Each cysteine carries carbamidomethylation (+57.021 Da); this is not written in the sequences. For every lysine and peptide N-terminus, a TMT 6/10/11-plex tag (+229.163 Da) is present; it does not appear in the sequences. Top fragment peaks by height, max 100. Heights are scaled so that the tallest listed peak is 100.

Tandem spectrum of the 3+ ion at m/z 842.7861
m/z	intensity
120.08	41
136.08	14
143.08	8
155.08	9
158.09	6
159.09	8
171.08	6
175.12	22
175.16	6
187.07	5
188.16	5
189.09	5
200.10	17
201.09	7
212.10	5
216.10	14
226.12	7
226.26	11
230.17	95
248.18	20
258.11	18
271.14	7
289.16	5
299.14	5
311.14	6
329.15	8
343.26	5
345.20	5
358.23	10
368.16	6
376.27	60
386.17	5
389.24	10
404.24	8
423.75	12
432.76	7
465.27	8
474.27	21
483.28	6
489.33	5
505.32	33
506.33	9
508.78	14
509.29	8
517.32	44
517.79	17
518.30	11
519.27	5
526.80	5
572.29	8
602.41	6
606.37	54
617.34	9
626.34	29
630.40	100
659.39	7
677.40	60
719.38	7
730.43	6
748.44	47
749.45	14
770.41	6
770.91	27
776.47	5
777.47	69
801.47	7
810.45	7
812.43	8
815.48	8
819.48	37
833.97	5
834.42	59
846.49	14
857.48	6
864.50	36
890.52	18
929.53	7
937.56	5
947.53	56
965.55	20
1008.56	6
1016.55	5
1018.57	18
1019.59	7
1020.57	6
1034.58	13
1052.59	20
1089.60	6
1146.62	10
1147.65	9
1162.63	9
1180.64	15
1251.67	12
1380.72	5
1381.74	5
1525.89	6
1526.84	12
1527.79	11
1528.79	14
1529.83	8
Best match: SSLIFSTSQAEGAAGAAAATEK [secure, 99%]
Formula: C103[13C]8H182N26[15N]2O38; Calculated monoisotopic mass: 2525.3379 Da; Mass error: -0.6 ppm; Matched intensity: 64%; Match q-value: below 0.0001; Precursor neutral mass: 2525.336 Da; Residues whose order the peaks leave open: S1-L3
Peaks accounted for: 120.08 F immonium | 143.08 int. AA | 171.08 int. ST-H2O | 187.07 int. EG | 189.09 int. ST | 200.10 int. QA | 201.09 int. AE | 216.10 int. SQ | 230.17 intact tag | 258.11 int. AEG | 271.14 int. AAGA | 311.14 int. QAE-H2O | 329.15 int. QAE | 376.27 y1 | 386.17 int. QAEG | 474.27 y8²⁺ | 489.33 a3 | 505.32 y2 | 517.32 b3 | 606.37 y3 | 630.40 b4 | 659.39 y4-H2O | 677.40 y4 | 730.43 y5-H2O | 748.44 y5 | 777.47 b5 | 801.47 y6-H2O | 819.48 y6 | 846.49 b6-H2O | 864.50 b6 | 890.52 y7 | 929.53 y8-H2O | 947.53 y8 | 965.55 b7 | 1018.57 y9 | 1052.59 b8 | 1089.60 y10 | 1146.62 y11 | 1162.63 b9-H2O | 1180.64 b9 | 1251.67 b10 | 1380.72 b11

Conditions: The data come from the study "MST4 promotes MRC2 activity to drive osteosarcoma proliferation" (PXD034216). Material from Homo sapiens was analysed. Digestion enzyme: trypsin. For these measurements the instrument was Orbitrap Fusion and fragmentation was done by HCD.